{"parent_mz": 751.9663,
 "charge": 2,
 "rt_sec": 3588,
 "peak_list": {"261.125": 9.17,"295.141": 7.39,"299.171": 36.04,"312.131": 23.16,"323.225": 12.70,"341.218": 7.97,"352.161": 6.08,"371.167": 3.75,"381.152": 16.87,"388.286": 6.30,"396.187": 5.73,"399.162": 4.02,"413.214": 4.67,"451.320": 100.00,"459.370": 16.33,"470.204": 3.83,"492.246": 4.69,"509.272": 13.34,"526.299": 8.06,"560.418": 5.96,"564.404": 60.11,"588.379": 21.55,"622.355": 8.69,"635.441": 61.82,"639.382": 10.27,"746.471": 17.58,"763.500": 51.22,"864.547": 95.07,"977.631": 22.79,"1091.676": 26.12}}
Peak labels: 451.32 y1 +K[TMTpro], 564.40 y2 +L, 635.44 y3 +A, 763.50 y4 +Q, 864.55 y5 +T, 977.63 y6 +L, 1091.68 y7 +N, 299.17 b3 +GQI, 526.30 b5 +LN, 639.38 b6 +L, 746.47 y4-NH3, 509.27 b5-NH3, 622.36 b6-NH3, 341.22 internal ILN
Proposed sequence: GQILNLTQALK[TMTpro] (confidence 99%)
Calculated mass: 1501.9153 Da; Mass error: +1.8 ppm; Bond coverage: 8 of 10; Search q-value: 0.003; Species: Homo sapiens; Order not shown by the fragments: G1-I3

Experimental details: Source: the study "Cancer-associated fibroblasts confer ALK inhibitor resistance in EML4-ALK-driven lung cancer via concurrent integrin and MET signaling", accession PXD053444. The sample under study is from Homo sapiens. The sample: run type: fraction series; extract: whole proteome (no phospho-enrichment); tmt channels: vehicle (DMSO) or ALK inhibitor (AL1), monoculture or coculture with fibroblasts, 4 replicates each; fraction: 18. The proteins were cleaved with trypsin. The instrument was Q Exactive.